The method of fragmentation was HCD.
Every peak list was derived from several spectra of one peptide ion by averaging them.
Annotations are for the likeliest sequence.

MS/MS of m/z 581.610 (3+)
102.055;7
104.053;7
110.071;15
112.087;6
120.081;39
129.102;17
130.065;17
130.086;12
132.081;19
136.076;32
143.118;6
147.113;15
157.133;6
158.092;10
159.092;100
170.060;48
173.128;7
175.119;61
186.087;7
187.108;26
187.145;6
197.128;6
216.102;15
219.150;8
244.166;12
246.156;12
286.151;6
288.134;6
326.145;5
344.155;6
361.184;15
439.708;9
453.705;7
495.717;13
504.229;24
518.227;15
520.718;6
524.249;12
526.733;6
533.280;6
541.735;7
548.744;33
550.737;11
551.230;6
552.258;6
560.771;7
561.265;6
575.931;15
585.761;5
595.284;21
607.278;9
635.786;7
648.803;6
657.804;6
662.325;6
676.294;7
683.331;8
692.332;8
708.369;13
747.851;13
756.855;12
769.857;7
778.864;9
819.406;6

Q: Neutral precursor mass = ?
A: 1741.808 Da, obtained as 3 × (m/z − 1.00728).

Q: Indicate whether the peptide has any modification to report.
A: Yes. What should be reported: a potassium ion in place of a proton on E8.

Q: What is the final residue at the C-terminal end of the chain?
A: Arginine, R.

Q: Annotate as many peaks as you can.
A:
- 102.055: imm E
- 112.087: imm R-NH3
- 136.076: imm Y
- 158.092: y(1)-NH3+
- 159.092: imm W
- 175.119: y(1)+
- 286.151: y(2)-H2O+
- 288.134: a(2)+
- 344.155: y(3)-NH3+
- 361.184: y(3)+
- 524.249: y(4)+
- 541.735: y(9)-H2O++
- 550.737: y(9)++
- 551.230: y(9)++ iso1
- 575.931: precursor-NH3+++
- 595.284: y(5)+
- 607.278: y(10)++
- 648.803: y(11)-H2O++
- 657.804: y(11)++
- 708.369: y(6)+
- 769.857: y(13)-H2O++
- 778.864: y(13)++

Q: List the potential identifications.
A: WELTIPQELAYGER plus a potassium ion in place of a proton (+37.956 Da), site not determined
Assignment confidence: 99%
Alternative assignments: -

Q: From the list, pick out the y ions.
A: y1, y3, y4, y5, y6, y9, y10, y11 and y13.

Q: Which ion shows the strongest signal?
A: m/z: 159.092 | Ion: imm W | Description: the immonium ion of tryptophan

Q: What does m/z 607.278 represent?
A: m/z 607.278 corresponds to y(10)++, i.e. the last 10 residues (IPQELAYGER), charge 2+.